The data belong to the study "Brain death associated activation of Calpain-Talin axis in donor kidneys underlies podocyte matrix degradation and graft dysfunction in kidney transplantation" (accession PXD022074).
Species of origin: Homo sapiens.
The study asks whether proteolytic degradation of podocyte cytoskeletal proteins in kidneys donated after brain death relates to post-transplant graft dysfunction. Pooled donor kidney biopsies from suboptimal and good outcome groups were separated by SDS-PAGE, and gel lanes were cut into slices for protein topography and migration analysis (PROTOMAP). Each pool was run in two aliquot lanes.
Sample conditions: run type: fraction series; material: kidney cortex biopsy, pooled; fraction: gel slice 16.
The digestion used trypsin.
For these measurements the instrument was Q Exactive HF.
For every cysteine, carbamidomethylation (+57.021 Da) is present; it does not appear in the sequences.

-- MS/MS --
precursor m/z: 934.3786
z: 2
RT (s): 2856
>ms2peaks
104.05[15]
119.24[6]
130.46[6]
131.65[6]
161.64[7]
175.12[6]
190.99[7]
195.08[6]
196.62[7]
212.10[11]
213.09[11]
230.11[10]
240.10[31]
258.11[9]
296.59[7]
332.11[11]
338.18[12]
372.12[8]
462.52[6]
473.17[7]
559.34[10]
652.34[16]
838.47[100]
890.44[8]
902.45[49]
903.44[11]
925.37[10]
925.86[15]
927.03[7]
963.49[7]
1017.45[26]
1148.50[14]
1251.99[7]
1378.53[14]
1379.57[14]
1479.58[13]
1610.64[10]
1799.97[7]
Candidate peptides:
- QEMTDDMDSYTNVYR (confidence 99%)
Modifications: none; Calculated mass: 1866.7400 Da; Share of listed intensity explained: 52%; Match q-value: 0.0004; Measured neutral mass: 1866.743 Da; Order taken from the database: Q1-E2, S9-Y10, T11-V13
Explained peaks:
104.05  imm. M
175.12  y1
230.11  a2
240.10  b2-H2O
258.11  b2
332.11  TDD internal
338.18  y2
372.12  b3-NH3
473.17  b4-NH3
652.34  y5
902.45  y7
925.37  parent-H2O++
925.86  parent-NH3++
1017.45  y8
1148.50  y9
1378.53  y11
1479.58  y12
1610.64  y13